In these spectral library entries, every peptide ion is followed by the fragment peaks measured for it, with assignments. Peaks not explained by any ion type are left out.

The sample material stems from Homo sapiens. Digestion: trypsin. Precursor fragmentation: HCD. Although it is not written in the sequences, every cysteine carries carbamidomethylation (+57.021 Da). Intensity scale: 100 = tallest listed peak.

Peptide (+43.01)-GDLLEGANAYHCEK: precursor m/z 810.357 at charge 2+
129.102	7	y1-H2O
130.086	3	y1-NH3
147.113	10	y1
215.139	3	internal LE-CO
216.062	19	b2
243.109	7	internal GAN
243.134	7	internal LE
258.145	3	y2-H2O
298.097	9	internal HC
300.155	4	internal LEG
301.129	3	internal YH
301.151	41	a3
314.147	3	internal GANA
329.146	100	b3
427.138	5	internal HCE
436.186	27	y3
442.229	17	b4
555.235	4	y4-H2O
571.270	3	b5
573.245	42	y4
628.293	3	b6
736.309	16	y5
807.346	8	y6
921.390	13	y7
992.425	8	y8
1049.448	37	y9
1160.479	11	y10-H2O
1178.489	31	y10
1291.572	11	y11
Certainty: firm, 99%